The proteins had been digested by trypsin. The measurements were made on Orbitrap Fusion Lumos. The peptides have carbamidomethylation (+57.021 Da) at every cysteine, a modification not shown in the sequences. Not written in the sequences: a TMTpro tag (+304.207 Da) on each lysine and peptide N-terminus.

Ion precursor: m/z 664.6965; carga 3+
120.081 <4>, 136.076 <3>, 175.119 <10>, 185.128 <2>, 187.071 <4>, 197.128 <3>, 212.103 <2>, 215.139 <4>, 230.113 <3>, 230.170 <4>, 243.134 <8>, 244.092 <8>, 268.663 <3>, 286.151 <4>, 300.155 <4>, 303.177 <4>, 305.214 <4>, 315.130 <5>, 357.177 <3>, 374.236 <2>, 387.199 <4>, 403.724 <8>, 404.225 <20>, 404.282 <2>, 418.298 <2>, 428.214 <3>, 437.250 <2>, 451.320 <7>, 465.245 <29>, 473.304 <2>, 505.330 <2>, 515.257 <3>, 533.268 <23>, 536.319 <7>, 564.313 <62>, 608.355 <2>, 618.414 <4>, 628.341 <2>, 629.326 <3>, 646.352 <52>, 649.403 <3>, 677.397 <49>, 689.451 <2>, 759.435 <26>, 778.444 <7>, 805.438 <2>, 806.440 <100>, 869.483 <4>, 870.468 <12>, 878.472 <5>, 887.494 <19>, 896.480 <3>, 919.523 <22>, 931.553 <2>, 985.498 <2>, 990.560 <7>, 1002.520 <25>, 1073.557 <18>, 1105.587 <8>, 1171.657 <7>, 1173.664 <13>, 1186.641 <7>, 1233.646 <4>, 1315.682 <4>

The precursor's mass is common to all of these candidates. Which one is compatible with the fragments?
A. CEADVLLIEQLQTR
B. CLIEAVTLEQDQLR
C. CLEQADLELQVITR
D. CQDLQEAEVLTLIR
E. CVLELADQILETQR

The answer is E. Matches (b and y ions) = 5 for A, 4 for B, 2 for C, 3 for D and 19 for E.

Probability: 99%
Peak assignments: 806.440 -> b4, 564.313 -> b2, 646.352 -> y5, 677.397 -> b3, 465.245 -> b1, 759.435 -> y6, 1002.520 -> y8, 533.268 -> y4, 919.523 -> b5, 404.225 -> y3, 887.494 -> y7, 1073.557 -> y9, 870.468 -> y7-NH3, 175.119 -> y1, 1105.587 -> b7, 243.134 -> int LE, 244.092 -> int DQ, 990.560 -> b6, 536.319 -> a2, 1186.641 -> y10, 778.444 -> a4, 315.130 -> int ADQ, 387.199 -> y3-NH3, 286.151 -> y2-NH3, 187.071 -> int AD, 869.483 -> y7-H2O, 1315.682 -> y11, 303.177 -> y2, 215.139 -> int LE-CO, 305.214 -> tag ion, 300.155 -> int LAD, 1233.646 -> b8, 230.113 -> int TQ, 649.403 -> a3, 515.257 -> y4-H2O, 629.326 -> y5-NH3, 428.214 -> int LADQ, 357.177 -> int DQI, 985.498 -> y8-NH3, 212.103 -> int TQ-H2O, 185.128 -> int LA, 437.250 -> a1, 628.341 -> y5-H2O